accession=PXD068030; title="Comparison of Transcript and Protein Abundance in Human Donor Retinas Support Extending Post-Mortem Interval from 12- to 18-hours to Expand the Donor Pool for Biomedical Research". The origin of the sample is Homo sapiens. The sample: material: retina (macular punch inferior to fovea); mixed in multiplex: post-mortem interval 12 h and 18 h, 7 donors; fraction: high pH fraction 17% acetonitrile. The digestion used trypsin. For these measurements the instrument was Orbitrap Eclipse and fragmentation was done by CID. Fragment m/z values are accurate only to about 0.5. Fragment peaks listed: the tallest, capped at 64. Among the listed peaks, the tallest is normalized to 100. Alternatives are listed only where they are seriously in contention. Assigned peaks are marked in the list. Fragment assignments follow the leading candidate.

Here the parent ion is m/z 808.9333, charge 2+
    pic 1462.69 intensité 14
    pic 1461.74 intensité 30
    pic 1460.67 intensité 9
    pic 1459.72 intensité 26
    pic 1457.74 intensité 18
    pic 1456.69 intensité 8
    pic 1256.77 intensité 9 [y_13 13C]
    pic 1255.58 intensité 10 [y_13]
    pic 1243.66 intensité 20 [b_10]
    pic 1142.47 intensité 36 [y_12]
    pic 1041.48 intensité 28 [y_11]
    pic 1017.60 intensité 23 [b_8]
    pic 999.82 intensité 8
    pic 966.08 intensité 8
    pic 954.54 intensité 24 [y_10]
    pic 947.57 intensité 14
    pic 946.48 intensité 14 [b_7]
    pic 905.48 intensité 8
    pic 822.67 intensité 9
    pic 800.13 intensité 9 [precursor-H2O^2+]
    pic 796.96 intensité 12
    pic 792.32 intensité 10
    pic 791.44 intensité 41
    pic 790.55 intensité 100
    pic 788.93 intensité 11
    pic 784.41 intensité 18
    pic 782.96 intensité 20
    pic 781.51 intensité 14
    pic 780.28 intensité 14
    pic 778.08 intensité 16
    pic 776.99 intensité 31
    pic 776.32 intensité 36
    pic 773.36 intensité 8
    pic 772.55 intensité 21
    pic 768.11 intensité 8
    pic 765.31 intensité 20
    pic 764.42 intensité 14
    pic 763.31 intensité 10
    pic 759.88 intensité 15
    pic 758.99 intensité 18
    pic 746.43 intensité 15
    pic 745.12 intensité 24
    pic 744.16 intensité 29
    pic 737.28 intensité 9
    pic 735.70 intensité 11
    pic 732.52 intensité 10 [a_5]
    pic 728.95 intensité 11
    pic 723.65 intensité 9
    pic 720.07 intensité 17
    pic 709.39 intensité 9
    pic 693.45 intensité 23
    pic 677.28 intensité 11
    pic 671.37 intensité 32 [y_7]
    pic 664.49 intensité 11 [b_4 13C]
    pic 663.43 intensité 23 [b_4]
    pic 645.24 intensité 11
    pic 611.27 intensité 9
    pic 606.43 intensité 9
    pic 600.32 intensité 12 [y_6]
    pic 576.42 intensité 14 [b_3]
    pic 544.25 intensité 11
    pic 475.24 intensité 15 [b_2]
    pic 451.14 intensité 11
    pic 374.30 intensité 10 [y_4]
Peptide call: (+304.21)-GLTSPGEAPEAGAR - almost certain, 99%
PTMs: a TMTpro tag on the N-terminus; Error: +1.9 ppm; Explained intensity: 27%; Cleavages seen: 7 of 13; From protein: Isoform 1 of PHD finger protein 1 (PHF1, O43189-2); Location: 357-370